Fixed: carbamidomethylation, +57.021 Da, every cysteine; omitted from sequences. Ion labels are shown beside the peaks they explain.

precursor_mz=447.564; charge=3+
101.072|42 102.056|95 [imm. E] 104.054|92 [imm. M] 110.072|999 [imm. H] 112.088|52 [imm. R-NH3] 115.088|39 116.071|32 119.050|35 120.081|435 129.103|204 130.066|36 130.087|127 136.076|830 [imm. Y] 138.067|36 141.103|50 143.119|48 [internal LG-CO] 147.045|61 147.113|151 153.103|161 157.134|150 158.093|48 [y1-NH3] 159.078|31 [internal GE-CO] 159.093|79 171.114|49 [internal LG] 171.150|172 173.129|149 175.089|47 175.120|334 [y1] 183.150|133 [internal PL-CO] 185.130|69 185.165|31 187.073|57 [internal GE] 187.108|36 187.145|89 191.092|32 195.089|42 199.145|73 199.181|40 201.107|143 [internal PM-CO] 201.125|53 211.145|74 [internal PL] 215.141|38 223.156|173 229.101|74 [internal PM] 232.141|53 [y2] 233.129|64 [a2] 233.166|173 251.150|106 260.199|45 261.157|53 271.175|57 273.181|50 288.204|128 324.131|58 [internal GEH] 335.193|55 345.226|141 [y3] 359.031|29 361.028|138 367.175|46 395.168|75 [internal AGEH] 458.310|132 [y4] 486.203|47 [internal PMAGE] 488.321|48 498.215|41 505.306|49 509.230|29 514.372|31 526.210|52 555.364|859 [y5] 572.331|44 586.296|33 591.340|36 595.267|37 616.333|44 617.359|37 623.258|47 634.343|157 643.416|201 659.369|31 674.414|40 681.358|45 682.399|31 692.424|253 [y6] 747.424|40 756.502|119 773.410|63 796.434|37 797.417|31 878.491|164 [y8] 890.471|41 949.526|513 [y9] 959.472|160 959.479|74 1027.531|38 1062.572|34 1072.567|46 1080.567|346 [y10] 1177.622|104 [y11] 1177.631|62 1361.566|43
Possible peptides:
  YPMAGEHPLLGR	99%
PTMs: none
Chemical formula: C60H93N17O16S
Calculated mass: 1339.6707 Da
Intensity explained: 52%
Species: Streptomyces rimosus

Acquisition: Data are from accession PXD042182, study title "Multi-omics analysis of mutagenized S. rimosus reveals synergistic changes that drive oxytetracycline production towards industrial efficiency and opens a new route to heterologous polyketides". Biological source: Streptomyces rimosus subsp. rimosus. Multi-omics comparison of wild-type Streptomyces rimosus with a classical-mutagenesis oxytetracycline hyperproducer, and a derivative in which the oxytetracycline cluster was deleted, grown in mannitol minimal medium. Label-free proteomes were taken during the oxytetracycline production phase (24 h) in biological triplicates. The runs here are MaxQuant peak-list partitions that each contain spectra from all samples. Proteins were cut into peptides with trypsin. Measurements were performed with Q Exactive HF as the instrument. These are deconvoluted peaks, so an ion of higher charge, the precursor included, can appear at its 1+ m/z.